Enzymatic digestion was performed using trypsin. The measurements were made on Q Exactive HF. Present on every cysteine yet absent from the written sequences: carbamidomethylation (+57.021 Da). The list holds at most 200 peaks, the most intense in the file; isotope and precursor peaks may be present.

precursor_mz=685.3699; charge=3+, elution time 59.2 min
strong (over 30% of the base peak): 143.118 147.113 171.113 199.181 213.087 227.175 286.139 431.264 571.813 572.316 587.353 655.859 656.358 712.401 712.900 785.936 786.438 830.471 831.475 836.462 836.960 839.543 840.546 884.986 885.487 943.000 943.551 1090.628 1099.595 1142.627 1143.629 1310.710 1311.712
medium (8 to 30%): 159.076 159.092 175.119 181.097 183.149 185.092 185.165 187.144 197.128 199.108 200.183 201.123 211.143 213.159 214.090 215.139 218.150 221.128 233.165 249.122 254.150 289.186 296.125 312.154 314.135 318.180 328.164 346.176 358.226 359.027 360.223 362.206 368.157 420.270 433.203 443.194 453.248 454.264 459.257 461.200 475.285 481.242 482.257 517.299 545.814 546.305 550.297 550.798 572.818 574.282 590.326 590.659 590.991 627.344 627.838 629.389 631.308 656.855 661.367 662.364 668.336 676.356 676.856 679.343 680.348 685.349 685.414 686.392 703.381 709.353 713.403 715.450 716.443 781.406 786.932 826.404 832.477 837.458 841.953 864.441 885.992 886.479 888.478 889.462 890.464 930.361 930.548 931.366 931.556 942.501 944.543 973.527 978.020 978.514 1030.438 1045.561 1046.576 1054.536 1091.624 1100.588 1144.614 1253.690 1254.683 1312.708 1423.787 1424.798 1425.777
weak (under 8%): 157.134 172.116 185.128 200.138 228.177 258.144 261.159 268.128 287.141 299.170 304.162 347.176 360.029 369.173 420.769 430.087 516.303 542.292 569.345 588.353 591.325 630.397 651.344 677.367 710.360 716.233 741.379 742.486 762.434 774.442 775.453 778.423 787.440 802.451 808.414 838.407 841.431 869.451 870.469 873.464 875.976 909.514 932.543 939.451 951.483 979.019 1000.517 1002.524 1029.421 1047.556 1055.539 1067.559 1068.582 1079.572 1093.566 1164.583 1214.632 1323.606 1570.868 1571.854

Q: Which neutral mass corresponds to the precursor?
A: 2053.088 Da, the result of (m/z minus 1.00728) times 3.

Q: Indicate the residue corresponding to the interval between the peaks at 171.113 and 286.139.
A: The gap is 115.026, which matches aspartate (D), residue mass 115.027.

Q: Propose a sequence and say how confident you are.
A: VADPTFLGYFIDKGVAAAAK
Reliability: very strong, 99%

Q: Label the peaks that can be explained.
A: 147.11 = y1 | 218.15 = y2 | 289.19 = y3 | 360.22 = y4 | 431.26 = y5 | 587.35 = y7 | 715.45 = y8 | 358.23 = y8++ | 830.47 = y9 | 943.55 = y10 | 1090.63 = y11 | 545.81 = y11++ | 1253.69 = y12 | 627.34 = y12++ | 1310.71 = y13 | 655.86 = y13++ | 1423.79 = y14 | 712.40 = y14++ | 1570.87 = y15 | 785.94 = y15++ | 836.46 = y16++ | 884.99 = y17++ | 590.33 = y17+++ | 942.50 = y18++ | 978.02 = y19++ | 171.11 = b2 | 286.14 = b3 | 631.31 = b6 | 200.14 = y2-H2O | 201.12 = y2-NH3 | 875.98 = y17-H2O++ | 268.13 = b3-H2O | 143.12 = a2 | 258.14 = a3 | 181.10 = PT-H2O internal | 185.09 = DP-CO internal | 199.11 = PT internal | 213.09 = DP internal | 221.13 = TF-CO internal | 233.17 = FL-CO internal | 249.12 = TF internal | 261.16 = FL internal | 296.13 = DPT-H2O internal | 299.17 = GVAA internal | 314.14 = DPT internal | 318.18 = FLG internal | 328.16 = PTF-H2O internal | 346.18 = PTF internal | 362.21 = TFL internal | 459.26 = PTFL internal | 461.20 = DPTF internal | 481.24 = FLGY internal | 679.34 = PTFLGY internal | 172.12 = b2 M+1 | 214.09 = DP internal M+1 | 287.14 = b3 M+1 | 588.35 = y7 M+1 | 590.66 = y17+++ M+1 | 590.99 = y17+++ M+2 | 591.33 = y17+++ M+3 | 656.36 = y13++ M+1 | 656.86 = y13++ M+2 | 680.35 = PTFLGY internal M+1 | 712.90 = y14++ M+1 | 713.40 = y14++ M+2 | 786.44 = y15++ M+1 | 786.93 = y15++ M+2 | 787.44 = y15++ M+3 | 836.96 = y16++ M+1 | 837.46 = y16++ M+2 | 885.49 = y17++ M+1 | 885.99 = y17++ M+2 | 943.00 = y18++ M+1 | 978.51 = y19++ M+1 | 979.02 = y19++ M+2 | 1091.62 = y11 M+1 | 1254.68 = y12 M+1 | 1311.71 = y13 M+1 | 1312.71 = y13 M+2 | 1424.80 = y14 M+1